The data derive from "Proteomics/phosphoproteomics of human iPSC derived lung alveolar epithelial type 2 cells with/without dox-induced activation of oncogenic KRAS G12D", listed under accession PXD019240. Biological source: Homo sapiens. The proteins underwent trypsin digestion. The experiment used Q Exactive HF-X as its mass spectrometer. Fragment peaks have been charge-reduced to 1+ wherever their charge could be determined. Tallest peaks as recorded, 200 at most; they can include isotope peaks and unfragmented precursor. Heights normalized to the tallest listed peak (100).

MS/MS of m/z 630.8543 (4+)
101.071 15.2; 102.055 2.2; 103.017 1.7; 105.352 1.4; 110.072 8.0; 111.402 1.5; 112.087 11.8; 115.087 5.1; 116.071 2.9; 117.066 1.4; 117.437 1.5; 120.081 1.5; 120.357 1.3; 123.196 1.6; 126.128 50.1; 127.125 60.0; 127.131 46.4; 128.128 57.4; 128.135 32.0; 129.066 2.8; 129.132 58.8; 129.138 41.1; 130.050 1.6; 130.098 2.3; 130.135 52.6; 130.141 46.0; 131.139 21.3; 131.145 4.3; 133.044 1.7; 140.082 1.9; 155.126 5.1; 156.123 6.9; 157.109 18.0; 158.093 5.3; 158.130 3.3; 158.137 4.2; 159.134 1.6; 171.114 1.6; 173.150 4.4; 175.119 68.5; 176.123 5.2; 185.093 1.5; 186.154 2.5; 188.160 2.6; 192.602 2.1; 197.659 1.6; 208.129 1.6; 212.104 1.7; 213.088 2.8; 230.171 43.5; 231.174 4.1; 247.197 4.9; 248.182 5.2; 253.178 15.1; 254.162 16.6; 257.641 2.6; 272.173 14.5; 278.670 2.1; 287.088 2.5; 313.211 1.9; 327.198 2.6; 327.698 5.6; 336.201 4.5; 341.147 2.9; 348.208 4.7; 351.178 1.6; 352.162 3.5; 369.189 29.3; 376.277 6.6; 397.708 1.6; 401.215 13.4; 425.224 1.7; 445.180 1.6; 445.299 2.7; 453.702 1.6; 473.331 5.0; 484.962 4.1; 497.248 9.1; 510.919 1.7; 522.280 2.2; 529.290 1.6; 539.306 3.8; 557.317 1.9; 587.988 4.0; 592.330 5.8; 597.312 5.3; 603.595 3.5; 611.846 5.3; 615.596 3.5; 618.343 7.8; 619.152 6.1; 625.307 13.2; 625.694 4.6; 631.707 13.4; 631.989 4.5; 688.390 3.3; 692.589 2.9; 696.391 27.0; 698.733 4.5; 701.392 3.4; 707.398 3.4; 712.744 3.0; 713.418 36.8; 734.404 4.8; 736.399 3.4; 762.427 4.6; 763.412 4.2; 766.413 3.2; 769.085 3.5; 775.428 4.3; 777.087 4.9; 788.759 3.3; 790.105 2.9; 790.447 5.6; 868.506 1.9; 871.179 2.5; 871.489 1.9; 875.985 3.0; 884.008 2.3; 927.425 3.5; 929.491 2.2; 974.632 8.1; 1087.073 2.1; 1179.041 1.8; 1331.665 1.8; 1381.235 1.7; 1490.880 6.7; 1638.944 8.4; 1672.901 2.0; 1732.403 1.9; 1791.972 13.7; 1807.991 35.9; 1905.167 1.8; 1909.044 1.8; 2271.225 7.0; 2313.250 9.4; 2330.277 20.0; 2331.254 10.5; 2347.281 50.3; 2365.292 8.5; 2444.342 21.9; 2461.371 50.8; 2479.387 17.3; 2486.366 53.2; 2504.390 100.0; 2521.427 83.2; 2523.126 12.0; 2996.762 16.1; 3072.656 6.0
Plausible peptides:
1. RPDQQLQGEGK[+229.1629]IIDRRPER (confidence 99%)
Mods: a TMT 6/10/11-plex tag on K11
Explained intensity: 54%
Backbone bonds with an ion: 9 of 18
Observed mass: 2519.388 Da
Interpreted peaks:
- y1, 175.119
- tag reporter, 127.125
- tag reporter, 129.132
- tag reporter, 128.128
- tag reporter, 130.135
- y18-NH3, 2347.281
- tag reporter, 126.128
- tag reporter, 127.131
- tag reporter, 130.141
- cleaved tag, 230.171
- tag reporter, 129.138
- y5, 713.418
- b14, 1807.991
- tag reporter, 128.135
- b3, 369.189
- y5-NH3, 696.391
- tag reporter, 131.139
- y1-H2O, 157.109
- b2, 254.162
- immonium Q, 101.071
- y3, 401.215
- b5, 625.307
- immonium R-NH3, 112.087
- b4, 497.248
- b12 2+, 790.447
- y1-NH3, 158.093
- a5, 597.312
- y1 isotope, 176.123
- y5-H2O 2+, 348.208
- tag reporter, 131.145
- cleaved tag isotope, 231.174
- y4-H2O, 539.306
- b3-NH3, 352.162
- b16 3+, 707.398
- int PDQ, 341.147
- immonium E, 102.055
- y4, 557.317
- b3-H2O, 351.178